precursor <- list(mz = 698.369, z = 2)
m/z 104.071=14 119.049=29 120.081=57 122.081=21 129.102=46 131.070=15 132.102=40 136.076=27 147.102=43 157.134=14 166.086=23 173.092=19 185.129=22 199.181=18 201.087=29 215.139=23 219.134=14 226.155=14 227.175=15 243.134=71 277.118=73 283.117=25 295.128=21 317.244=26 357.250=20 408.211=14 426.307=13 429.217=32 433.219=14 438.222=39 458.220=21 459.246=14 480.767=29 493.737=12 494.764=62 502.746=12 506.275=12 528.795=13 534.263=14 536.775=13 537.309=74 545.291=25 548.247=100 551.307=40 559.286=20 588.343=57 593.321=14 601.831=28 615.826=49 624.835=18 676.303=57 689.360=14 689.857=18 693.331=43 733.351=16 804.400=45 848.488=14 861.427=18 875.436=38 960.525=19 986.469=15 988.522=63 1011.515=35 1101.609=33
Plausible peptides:
1) REFDQKALLEF, almost certain, 99%
Modifications: none
Elemental formula: C64H98N16O19
Bonds covered: 8 of 10
Protein: Guanine nucleotide-binding protein subunit alpha-12 (GNA12, Q03113)
Location: 83-93
Species: Homo sapiens
Explained peaks:
- 548.247: b4
- 277.118: y2-H2O
- 243.134: int LE
- 988.522: b8
- 494.764: b8^2
- 120.081: immonium F
- 676.303: b5
- 615.826: b10^2
- 804.400: b6
- 551.307: b9^2
- 438.222: b7^2
- 875.436: b7
- 1101.609: b9
- 429.217: b7-H2O^2
- 166.086: y1
- 215.139: int LE-CO
- 185.129: int AL
- 295.128: y2
- 960.525: a8
- 199.181: int LL-CO
- 689.857: parent-NH3^2
- 227.175: int LL
- 157.134: int AL-CO
- 848.488: y7
- 408.211: y3
- 689.360: parent-H2O^2
- 433.219: b3
- 426.307: int KALL

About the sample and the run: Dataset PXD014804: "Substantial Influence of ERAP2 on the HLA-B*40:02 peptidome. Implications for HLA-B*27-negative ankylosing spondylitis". The sample was taken from Homo sapiens. Experimental condition: strain: HMy2.C1R transfected with HLA-B*40:02; material: B lymphoblastoid cells; extract: HLA class I-bound peptides (W6/32 immunoaffinity, acid elution). The samples were not digested with a protease. Note that the data were acquired on Q Exactive with HCD fragmentation.